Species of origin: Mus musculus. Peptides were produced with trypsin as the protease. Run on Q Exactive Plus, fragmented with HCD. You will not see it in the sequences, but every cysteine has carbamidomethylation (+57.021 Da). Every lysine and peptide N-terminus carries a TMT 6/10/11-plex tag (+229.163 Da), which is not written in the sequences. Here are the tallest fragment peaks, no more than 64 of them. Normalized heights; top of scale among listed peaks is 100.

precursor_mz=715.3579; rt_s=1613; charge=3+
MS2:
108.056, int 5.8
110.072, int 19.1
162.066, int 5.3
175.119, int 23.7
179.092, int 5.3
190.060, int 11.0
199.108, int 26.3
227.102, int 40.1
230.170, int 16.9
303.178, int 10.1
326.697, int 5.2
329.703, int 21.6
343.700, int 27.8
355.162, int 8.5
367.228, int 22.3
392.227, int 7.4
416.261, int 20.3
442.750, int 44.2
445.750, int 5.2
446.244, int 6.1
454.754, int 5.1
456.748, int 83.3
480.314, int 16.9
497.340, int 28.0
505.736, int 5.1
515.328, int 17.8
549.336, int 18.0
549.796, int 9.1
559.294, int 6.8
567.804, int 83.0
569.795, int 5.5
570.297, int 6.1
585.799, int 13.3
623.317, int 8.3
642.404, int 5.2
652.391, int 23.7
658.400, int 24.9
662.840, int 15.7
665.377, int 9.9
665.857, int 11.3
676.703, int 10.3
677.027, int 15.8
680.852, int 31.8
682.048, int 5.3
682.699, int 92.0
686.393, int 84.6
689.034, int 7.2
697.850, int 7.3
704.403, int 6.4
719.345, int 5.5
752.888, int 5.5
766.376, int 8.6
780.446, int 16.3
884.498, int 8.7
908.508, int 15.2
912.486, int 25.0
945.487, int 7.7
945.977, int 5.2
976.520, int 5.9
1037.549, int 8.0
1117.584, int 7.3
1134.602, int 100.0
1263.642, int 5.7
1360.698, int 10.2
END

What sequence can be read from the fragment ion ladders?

Precursor neutral mass is 2143.052 Da (m/z 715.3579, charge state 3+).

y series, read from the C-terminus, beginning at water plus a proton (19.018):
y1 175.119: +156.101 = R
y2 303.178: +128.059 = Q
y3 416.261: +113.083 = L/I
y4 515.328: +99.067 = V
y5 652.391: +137.063 = H
y6 780.446: +128.055 = Q
y7 908.508: +128.062 = Q
y8 1037.549: +129.041 = E
y9 1134.602: +97.053 = P
y10 1263.642: +129.040 = E
y11 1360.698: +97.056 = P
How far from the last y ion to MH+? 783.36 = an open gap

b series (read from the N-terminus; start 1.007, a proton):
b1 367.228: +366.221 = H with the terminal +229.16
b2 480.314: +113.086 = L/I

From b 480.314, y 1360.698 and the neutral mass: 304.05 = an open gap

These steps get as far as HL[304.05 Da]PEPEQQHVLQR, leaving the gaps open. Mass does not tell L from I, so L stands for either.

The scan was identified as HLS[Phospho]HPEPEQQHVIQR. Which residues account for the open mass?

- S[Phospho]H: calculated 304.057, observed 304.05
Total: 2143.053 Da calculated, 2143.052 Da from the precursor.

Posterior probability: 0.99
What each peak is:
m/z 110.072: H immonium
m/z 175.119: y(1)
m/z 199.108: PE-CO internal
m/z 227.102: PE internal
m/z 230.170: cleaved tag
m/z 303.178: y(2)
m/z 326.697: y(5)(2+)
m/z 343.700: b(4)-H3PO4(2+)
m/z 355.162: PEQ internal
m/z 367.228: b(1)
m/z 392.227: b(5)-H3PO4(2+)
m/z 416.261: y(3)
m/z 446.244: y(7)-NH3(2+)
m/z 454.754: y(7)(2+)
m/z 456.748: b(6)-H3PO4(2+)
m/z 480.314: b(2)
m/z 505.736: b(6)(2+)
m/z 515.328: y(4)
m/z 549.336: b(3)-H3PO4
m/z 559.294: y(9)-NH3(2+)
m/z 567.804: y(9)(2+)
m/z 569.795: b(8)-H3PO4(2+)
m/z 570.297: b(8)-H3PO4(2+) M+1
m/z 623.317: y(10)-H2O(2+)
m/z 652.391: y(5)
m/z 680.852: y(11)(2+)
m/z 682.699: precursor-H3PO4(3+)
m/z 686.393: b(4)-H3PO4
m/z 697.850: b(10)-H3PO4(2+)
m/z 719.345: PEQQHV internal
m/z 766.376: b(11)-H3PO4(2+)
m/z 780.446: y(6)
m/z 908.508: y(7)
m/z 912.486: b(6)-H3PO4
m/z 1037.549: y(8)
m/z 1117.584: y(9)-NH3
m/z 1134.602: y(9)
m/z 1263.642: y(10)
m/z 1360.698: y(11)